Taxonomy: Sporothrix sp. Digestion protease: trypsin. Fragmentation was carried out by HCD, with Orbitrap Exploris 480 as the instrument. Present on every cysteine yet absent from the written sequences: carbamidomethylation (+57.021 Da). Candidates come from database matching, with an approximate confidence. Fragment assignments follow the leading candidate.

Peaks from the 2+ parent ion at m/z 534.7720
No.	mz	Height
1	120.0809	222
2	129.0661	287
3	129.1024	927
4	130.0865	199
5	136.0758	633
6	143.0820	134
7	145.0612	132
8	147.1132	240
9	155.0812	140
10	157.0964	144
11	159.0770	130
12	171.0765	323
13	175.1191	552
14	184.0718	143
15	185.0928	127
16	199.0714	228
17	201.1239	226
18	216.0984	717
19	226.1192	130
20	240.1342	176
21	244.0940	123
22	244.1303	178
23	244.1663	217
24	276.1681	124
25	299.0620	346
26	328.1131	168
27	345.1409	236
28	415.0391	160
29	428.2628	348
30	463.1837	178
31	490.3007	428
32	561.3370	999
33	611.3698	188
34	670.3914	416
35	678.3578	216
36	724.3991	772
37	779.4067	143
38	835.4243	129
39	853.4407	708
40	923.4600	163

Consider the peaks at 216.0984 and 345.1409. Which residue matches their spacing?
Peak-to-peak difference 129.0425; matches glutamate (E), residue mass 129.0426.

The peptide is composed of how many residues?
The peptide is 9 residues long.

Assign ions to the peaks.
175.12 = y1+ | 276.17 = y2+ | 490.30 = y4+ | 561.34 = y5+ | 724.40 = y6+ | 853.44 = y7+ | 216.10 = b2+ | 345.14 = b3+ | 835.42 = y7-H2O+ | 199.07 = b2-NH3+ | 328.11 = b3-NH3+ | 244.09 = int. NE | 136.08 = imm Y

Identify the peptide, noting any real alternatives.
TNEYATLTR
Reliability: near certain

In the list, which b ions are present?
b2 and b3.

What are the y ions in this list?
y1, y2, y4, y5, y6 and y7.